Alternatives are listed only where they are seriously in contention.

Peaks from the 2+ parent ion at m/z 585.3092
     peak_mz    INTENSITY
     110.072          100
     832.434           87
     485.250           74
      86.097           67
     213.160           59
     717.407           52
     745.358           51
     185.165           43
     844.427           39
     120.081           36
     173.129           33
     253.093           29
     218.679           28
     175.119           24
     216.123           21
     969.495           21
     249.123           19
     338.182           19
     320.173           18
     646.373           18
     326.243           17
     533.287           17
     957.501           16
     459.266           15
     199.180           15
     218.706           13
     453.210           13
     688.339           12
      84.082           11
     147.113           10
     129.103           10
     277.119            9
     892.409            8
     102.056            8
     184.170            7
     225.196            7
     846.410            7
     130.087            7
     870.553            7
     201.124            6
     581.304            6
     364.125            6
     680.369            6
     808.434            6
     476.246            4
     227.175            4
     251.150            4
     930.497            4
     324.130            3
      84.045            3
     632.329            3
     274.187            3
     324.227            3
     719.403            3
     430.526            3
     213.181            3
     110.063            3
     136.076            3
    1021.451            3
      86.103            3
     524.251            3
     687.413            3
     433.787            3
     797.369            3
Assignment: SIHDAIC(+57.02)VVR (confidence 50%); alternatively SLHDALC(+57.02)VVR (confidence 50%)
The I/L forms fit the peaks equally well.
Neutral mass: 1168.604 Da
Identified fragments (top candidate):
| m/z | ion |
|---|---|
| 86.097 | imm. L/I |
| 110.072 | imm. H |
| 173.129 | a2 |
| 175.119 | y1 |
| 201.124 | b2 |
| 251.150 | int(IH) |
| 253.093 | int(HD) |
| 274.187 | y2 |
| 320.173 | b3-H2O |
| 324.130 | int(HDA) |
| 338.182 | b3 |
| 453.210 | b4 |
| 476.246 | y8-H2O++ |
| 485.250 | y8++ |
| 524.251 | b5 |
| 533.287 | y4 |
| 646.373 | y5 |
| 717.407 | y6 |
| 797.369 | b7 |
| 832.434 | y7 |
| 969.495 | y8 |

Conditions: The specimen is from Drosophila melanogaster. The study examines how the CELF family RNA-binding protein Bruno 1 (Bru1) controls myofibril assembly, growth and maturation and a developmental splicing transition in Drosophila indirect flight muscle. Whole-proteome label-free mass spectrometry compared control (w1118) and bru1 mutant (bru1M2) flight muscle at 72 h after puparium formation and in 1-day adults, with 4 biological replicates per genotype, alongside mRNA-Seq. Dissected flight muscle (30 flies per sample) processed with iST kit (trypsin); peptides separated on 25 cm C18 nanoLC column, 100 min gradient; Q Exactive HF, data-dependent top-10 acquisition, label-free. Cleavage enzyme: trypsin. Acquisition details: instrument Q Exactive HF, fragmentation HCD.